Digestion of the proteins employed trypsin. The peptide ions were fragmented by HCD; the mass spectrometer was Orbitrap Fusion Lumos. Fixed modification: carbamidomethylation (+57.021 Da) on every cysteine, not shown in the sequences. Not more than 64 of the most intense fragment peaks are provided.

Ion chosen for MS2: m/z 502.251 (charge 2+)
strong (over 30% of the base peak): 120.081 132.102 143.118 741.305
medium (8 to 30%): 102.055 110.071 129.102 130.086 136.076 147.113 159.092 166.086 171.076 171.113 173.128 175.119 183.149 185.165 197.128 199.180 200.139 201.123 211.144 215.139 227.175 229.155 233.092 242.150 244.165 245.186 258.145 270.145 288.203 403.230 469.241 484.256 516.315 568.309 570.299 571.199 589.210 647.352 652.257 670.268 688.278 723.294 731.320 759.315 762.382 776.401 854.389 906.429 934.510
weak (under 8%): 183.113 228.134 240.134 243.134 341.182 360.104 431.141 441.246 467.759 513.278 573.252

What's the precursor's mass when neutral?
By the relation M = (m/z − 1.00728) × 2, M is 1002.487 Da.

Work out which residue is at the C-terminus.
Residue: leucine or isoleucine (L/I).

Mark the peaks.
102.055 [immonium E]; 132.102 [y1+]; 143.118 [a2+]; 171.113 [b2+]; 200.139 [a3+]; 227.175 [y2-H2O+]; 228.134 [b3+]; 245.186 [y2+]; 360.104 [internal DED]; 431.141 [internal DEDA]; 573.252 [b6+]; 670.268 [b7-H2O+]; 688.278 [b7+]; 731.320 [a8+]; 741.305 [b8-H2O+]; 759.315 [b8+]; 854.389 [b9-H2O+]

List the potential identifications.
GLGTDEDAII [99%]